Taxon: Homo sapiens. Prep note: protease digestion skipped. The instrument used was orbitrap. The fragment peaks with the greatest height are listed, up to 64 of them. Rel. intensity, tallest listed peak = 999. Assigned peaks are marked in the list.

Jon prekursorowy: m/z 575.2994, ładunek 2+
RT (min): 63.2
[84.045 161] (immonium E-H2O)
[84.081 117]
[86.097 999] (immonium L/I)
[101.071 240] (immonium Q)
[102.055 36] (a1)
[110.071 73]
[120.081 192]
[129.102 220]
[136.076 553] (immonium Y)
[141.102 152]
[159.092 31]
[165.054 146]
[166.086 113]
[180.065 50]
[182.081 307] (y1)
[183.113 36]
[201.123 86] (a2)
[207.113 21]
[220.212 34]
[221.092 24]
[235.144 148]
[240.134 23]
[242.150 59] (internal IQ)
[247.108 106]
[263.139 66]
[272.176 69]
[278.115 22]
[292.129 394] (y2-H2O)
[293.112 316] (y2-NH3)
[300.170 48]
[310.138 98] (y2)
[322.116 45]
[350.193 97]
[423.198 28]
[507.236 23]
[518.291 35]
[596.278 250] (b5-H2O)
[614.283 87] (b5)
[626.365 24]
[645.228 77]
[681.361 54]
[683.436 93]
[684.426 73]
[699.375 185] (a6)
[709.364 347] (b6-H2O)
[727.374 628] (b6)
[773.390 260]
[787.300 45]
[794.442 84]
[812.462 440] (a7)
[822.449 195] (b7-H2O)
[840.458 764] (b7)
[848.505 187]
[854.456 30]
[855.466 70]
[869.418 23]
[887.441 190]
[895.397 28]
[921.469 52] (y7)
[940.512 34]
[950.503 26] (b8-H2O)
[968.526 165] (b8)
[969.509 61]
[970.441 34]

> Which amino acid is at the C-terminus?
The residue is tyrosine (Y).

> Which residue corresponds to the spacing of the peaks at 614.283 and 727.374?
The spacing comes out at 113.091. That corresponds to leucine or isoleucine (L/I), residue mass 113.084.

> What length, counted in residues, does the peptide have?
The peptide has 9 residues.

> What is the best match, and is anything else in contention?
EVDRNLIQY (prob. 0.99)

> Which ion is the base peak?
Ion: immonium L/I. m/z: 86.097. Corresponds to the immonium ion of leucine or isoleucine.